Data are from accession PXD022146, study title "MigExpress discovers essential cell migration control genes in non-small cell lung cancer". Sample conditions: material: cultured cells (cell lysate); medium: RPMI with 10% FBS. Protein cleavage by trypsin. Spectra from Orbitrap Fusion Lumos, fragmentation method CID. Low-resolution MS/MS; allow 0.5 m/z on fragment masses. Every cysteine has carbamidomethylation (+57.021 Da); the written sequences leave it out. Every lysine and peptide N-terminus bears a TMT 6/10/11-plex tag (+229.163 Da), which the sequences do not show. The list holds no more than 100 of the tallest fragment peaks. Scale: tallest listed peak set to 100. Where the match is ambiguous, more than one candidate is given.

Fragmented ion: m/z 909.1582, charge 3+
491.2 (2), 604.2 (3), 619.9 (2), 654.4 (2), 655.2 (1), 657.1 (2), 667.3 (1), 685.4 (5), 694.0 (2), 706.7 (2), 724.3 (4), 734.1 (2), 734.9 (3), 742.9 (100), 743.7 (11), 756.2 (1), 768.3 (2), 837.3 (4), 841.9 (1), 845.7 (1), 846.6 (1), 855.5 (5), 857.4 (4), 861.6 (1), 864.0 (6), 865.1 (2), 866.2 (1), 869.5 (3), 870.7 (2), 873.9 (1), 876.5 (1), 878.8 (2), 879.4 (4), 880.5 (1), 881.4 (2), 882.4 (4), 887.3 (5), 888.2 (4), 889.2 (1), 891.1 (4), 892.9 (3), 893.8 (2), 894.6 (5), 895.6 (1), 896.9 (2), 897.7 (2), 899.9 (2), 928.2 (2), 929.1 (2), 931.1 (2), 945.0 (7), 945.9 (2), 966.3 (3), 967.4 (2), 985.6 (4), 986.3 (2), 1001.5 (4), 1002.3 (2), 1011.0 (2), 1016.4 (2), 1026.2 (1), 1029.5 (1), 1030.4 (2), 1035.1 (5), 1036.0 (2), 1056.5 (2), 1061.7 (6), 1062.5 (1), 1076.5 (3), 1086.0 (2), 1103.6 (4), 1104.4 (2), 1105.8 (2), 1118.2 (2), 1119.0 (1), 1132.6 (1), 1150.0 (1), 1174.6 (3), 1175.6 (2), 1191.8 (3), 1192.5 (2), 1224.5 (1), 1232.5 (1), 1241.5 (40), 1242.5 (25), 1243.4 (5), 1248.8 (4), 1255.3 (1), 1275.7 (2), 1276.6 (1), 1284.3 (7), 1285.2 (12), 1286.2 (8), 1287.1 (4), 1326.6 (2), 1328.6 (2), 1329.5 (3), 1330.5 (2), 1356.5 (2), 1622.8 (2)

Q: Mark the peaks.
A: 604.2 (b_3), 685.4 (b_7^2+), 742.9 (b_8^2+), 855.5 (b_10^2+), 857.4 (y_12^2+), 869.5 (y_7), 929.1 (b_11^2+), 985.6 (b_12^2+), 1035.1 (b_13^2+), 1061.7 (y_15^2+), 1191.8 (y_17^2+), 1241.5 (y_10), 1242.5 (y_10 M+1)

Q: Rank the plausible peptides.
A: NFITCFKDPQFLVTFFSR
Chance of being right: 0.99

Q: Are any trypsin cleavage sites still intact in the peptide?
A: The chain stayed uncut after K7, which makes 1.